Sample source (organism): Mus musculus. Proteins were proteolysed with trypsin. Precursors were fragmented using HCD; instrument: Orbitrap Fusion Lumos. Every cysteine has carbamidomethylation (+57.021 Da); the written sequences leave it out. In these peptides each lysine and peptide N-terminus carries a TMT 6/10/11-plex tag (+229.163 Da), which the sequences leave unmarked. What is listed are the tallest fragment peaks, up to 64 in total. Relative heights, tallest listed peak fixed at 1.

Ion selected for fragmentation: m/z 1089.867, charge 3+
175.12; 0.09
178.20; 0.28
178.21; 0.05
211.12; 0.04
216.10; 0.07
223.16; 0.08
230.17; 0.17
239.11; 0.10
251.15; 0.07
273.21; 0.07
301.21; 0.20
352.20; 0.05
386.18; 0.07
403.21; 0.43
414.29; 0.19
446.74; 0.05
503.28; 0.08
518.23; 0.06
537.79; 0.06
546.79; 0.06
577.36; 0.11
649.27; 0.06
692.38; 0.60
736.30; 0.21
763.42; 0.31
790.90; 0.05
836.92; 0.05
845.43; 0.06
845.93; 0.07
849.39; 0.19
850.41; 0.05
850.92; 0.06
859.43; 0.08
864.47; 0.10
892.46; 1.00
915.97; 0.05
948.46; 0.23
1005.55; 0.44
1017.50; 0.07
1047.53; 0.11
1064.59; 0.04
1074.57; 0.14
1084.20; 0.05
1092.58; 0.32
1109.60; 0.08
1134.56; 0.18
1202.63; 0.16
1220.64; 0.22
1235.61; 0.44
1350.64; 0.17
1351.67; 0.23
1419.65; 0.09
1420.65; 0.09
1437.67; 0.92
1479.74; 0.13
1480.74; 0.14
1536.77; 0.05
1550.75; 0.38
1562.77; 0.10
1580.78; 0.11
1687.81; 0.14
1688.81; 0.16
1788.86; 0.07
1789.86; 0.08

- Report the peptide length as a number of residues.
  Number of residues: 27.

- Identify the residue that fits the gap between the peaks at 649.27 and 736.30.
  The residue matching the gap of 87.03 is serine (S), residue mass 87.03.

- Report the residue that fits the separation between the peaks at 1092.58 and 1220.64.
  The step is 128.06; glutamine (Q) has residue mass 128.06 and matches it.

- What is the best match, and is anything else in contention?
  ALYDAELSQMQTHISDTSVVLSMDNNR (confidence 99%)

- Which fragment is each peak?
    892.46 b6
  1437.67 y13
  692.38 b4
  1005.55 b7
  1235.61 y11
  403.21 y3
  1550.75 y14
  1092.58 b8
  763.42 b5
  1351.67 b10
  948.46 y8
  1220.64 b9
  736.30 y6
  301.21 b1
  414.29 b2
  849.39 y7
  1134.56 y10
  1350.64 y12
  230.17 intact tag
  1202.63 b9-H2O
  1688.81 y15 13C
  1074.57 b8-H2O
  1687.81 y15
  1480.74 b11 13C
  1479.74 b11
  577.36 b3
  1580.78 b12
  1047.53 y9
  864.47 a6
  239.11 internal TH
  1562.77 b12-H2O
  175.12 y1
  1420.65 y13-NH3
  1419.65 y13-H2O
  1789.86 y16 13C
  223.16 internal HI-CO
  859.43 b13++
  251.15 internal HI
  216.10 internal SQ
  1788.86 y16
  386.18 y3-NH3
  273.21 a1
  518.23 y4
  850.92 b13-NH3++
  649.27 y5
  352.20 internal THI
  850.41 b13-H2O++
  915.97 b14++
  1084.20 precursor-NH3+++
  1064.59 a8
  211.12 internal TH-CO